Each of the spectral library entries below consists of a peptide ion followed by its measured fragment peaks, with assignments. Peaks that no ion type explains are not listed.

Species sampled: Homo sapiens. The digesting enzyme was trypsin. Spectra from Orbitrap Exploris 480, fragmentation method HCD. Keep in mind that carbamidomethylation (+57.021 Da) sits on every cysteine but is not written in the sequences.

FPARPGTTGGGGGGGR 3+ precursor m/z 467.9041
120.081 : 100 (immonium F)
158.092 : 19 (y1-NH3)
172.071 : 11 (int(GGG))
175.119 : 36 (y1)
202.106 : 6 (y5^2+)
217.133 : 9 (a2)
325.198 : 8 (int(PAR))
346.184 : 9 (y4)
403.202 : 13 (y5)
418.880 : 8 (y15^3+)
517.247 : 22 (y7)
543.772 : 7 (y13^2+)
574.270 : 30 (y8)
579.292 : 54 (y14^2+)
619.312 : 10 (y15-NH3^2+)
627.817 : 85 (y15^2+)
930.434 : 16 (y12)
How sure: very strong, 99%